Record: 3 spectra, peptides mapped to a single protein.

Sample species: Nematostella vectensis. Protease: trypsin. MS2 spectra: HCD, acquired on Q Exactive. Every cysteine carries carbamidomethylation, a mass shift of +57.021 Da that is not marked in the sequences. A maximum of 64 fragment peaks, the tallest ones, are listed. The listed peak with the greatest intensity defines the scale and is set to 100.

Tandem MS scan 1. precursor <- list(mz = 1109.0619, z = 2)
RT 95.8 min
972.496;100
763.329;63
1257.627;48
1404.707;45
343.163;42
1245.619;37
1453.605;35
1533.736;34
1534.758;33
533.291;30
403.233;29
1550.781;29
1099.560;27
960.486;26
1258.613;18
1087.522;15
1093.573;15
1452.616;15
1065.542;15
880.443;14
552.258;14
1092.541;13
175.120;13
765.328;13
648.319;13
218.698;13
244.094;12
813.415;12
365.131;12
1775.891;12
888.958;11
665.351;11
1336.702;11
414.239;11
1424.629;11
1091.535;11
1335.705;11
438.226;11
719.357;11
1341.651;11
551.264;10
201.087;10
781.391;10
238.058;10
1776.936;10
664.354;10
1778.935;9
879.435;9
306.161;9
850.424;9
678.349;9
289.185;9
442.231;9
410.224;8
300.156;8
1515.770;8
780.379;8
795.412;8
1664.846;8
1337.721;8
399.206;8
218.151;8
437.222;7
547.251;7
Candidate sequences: {"AAAEVNKEFGLDGPVADNIMR": "99%"}
Fragment assignments: {"y1": 175.120, "y2": 306.161, "y4": 533.291, "y5": 648.319, "y6": 719.357, "y9": 972.496, "y10": 1087.522, "y12": 1257.627, "y13": 1404.707, "y14": 1533.736, "y16": 1775.891, "b4": 343.163, "b5": 442.231, "b8": 813.415, "b9": 960.486, "b12": 1245.619, "y16-18^2+": 879.435, "b8-18": 795.412, "a5": 414.239, "int AE": 201.087, "int AEV": 300.156}

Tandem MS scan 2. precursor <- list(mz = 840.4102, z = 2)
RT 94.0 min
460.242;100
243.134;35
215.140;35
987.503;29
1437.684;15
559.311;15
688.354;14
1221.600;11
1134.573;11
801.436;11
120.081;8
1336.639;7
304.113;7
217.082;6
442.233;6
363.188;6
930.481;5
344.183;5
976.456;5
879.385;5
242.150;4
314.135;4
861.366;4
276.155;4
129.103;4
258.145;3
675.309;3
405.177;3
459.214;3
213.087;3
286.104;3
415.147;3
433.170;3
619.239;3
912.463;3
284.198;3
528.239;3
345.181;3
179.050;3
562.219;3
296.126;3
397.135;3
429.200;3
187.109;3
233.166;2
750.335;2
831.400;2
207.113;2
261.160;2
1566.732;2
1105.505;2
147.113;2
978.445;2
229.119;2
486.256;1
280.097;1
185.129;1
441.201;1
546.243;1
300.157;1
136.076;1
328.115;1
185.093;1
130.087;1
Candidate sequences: {"IETDSFGEIEVPSEK": "99%"}
Fragment assignments: {"y1": 147.113, "y2": 276.155, "y3": 363.188, "y4": 460.242, "y5": 559.311, "y6": 688.354, "y7": 801.436, "y8": 930.481, "y9": 987.503, "y10": 1134.573, "y11": 1221.600, "y12": 1336.639, "y13": 1437.684, "y14": 1566.732, "b2": 243.134, "b3": 344.183, "b4": 459.214, "b5": 546.243, "b7": 750.335, "b8": 879.385, "y1-18": 129.103, "y1-17": 130.087, "y2-18": 258.145, "y3-18": 345.181, "y4-18": 442.233, "y8-18": 912.463, "b4-18": 441.201, "b5-18": 528.239, "b6-18": 675.309, "b8-18": 861.366, "a2": 215.140, "precursor-18^2+": 831.400, "int PS": 185.093, "int TD": 217.082, "int EV": 229.119, "int TDS-18": 286.104, "int PSE-18": 296.126, "int GEI": 300.157, "int TDS": 304.113, "int PSE": 314.135, "int GEIE": 429.200, "immonium F": 120.081}

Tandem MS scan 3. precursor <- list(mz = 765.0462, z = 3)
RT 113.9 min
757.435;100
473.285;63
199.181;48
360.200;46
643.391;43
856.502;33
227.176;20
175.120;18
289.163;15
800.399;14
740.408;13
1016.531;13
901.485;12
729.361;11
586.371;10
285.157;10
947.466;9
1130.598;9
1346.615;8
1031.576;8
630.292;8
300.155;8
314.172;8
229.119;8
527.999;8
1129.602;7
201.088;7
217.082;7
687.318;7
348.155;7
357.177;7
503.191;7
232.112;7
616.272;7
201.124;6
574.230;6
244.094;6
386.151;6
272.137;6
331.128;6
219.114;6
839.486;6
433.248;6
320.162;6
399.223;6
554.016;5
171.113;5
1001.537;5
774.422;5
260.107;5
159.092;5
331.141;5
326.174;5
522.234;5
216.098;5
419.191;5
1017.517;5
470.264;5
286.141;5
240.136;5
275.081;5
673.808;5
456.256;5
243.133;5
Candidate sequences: {"LIGDACVAFTDNCVNGIIANR": "99%"}
Fragment assignments: {"y1": 175.120, "y2": 289.163, "y3": 360.200, "y4": 473.285, "y5": 586.371, "y6": 643.391, "y7": 757.435, "y8": 856.502, "y9": 1016.531, "b2": 227.176, "b4": 399.223, "b5": 470.264, "b6": 630.292, "b7": 729.361, "b8": 800.399, "b9": 947.466, "y2-17": 272.137, "y4-17": 456.256, "y7-17": 740.408, "a2": 199.181, "int IG": 171.113, "int TD": 217.082, "int AF": 219.114, "int CV-28": 232.112, "int GDA": 244.094, "int CV": 260.107, "int NC": 275.081, "int NGI": 285.157, "int IGD": 286.141, "int AFT": 320.162, "int TDN": 331.128, "int IGDA": 357.177}

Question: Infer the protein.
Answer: fumarate hydratase (NEMVEDRAFT_v1g237597, A7SYK1).

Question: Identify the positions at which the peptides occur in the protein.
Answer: IETDSFGEIEVPSEK (40-54), AAAEVNKEFGLDGPVADNIMR (90-110), LIGDACVAFTDNCVNGIIANR (410-430).

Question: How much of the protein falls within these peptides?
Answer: Of 498 residues, they cover 57 (11%).